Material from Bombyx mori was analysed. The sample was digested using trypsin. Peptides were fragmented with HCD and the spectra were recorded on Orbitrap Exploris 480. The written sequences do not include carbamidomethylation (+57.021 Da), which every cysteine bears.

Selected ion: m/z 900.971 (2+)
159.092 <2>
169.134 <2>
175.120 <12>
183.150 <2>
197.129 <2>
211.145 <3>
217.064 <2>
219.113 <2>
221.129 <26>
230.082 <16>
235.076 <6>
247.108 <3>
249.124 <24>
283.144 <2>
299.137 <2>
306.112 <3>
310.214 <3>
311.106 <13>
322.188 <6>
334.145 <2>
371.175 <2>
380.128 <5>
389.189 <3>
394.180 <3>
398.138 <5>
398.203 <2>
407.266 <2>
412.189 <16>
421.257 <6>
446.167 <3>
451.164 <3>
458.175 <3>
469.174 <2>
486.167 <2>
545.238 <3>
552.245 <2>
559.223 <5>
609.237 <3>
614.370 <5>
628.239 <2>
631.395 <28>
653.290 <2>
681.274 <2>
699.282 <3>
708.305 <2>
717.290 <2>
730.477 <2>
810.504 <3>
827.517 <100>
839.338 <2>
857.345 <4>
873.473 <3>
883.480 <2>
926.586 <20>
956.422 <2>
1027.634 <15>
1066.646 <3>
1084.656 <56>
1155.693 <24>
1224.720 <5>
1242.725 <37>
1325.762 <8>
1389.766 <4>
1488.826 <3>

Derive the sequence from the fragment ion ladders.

The precursor appears at m/z 900.971 with charge 2+; its neutral mass is 1799.927 Da.

y series (read from the C-terminus; start 19.018, water plus a proton):
y1 175.120: +156.102 = R
y2 322.188: +147.068 = F
y3 421.257: +99.069 = V
y5 631.395: +210.138 = a mass that would fit L/I + P
y7 827.517: +196.122 = a mass that would fit P + V
y8 926.586: +99.069 = V
y9 1027.634: +101.048 = T
y10 1084.656: +57.022 = G
y11 1155.693: +71.037 = A
y12 1242.725: +87.032 = S
y13 1389.766: +147.041 = M(+15.99)
The whole peptide (MH+) lies 411.17 above the last y ion, matching an open gap

Starting from a proton (1.007), the b series reads from the N-terminus:
b2 249.124: +248.117 = a mass that would fit F + T
b3 412.189: +163.065 = Y
b4 559.223: +147.034 = M(+15.99)
b6 717.290: +158.067 = a mass that would fit A + S, or G + T

These singly charged ions give only part of the sequence: [gap 248.117]YM[Oxidation]SAGTV[gap 196.122][gap 210.138]VFR.

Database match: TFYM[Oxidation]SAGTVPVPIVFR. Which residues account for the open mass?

TF weighs 248.116, for the gap of 248.117.
PV weighs 196.121, for the gap of 196.122.
PI weighs 210.137, for the gap of 210.138.
The whole peptide comes to 1799.928 Da, against 1799.927 measured.

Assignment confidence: secure
Fragment assignments: 175.120 is y1 +R | 322.188 is y2 +F | 421.257 is y3 +V | 631.395 is y5 +PI | 827.517 is y7 +PV | 926.586 is y8 +V | 1027.634 is y9 +T | 1084.656 is y10 +G | 1155.693 is y11 +A | 1242.725 is y12 +S | 1389.766 is y13 +M[Oxidation] | 249.124 is b2 +TF | 412.189 is b3 +Y | 559.223 is b4 +M[Oxidation] | 717.290 is b6 +SA | 614.370 is y5-NH3 | 1066.646 is y10-H2O | 1224.720 is y12-H2O | 1325.762 is y13-CH4SO | 1488.826 is y14-CH4SO | 394.180 is b3-H2O | 699.282 is b6-H2O | 857.345 is b8-H2O | 956.422 is b9-H2O | 221.129 is a2 | 169.134 is int. VP-CO | 183.150 is int. PI-CO | 197.129 is int. VP | 211.145 is int. PI | 217.064 is int. M[Oxidation]S-H2O | 235.076 is int. M[Oxidation]S | 306.112 is int. M[Oxidation]SA | 310.214 is int. VPI | 311.106 is int. YM[Oxidation] | 380.128 is int. YM[Oxidation]S-H2O | 398.138 is int. YM[Oxidation]S | 407.266 is int. PVPI | 458.175 is int. FYM[Oxidation] | 469.174 is int. YM[Oxidation]SA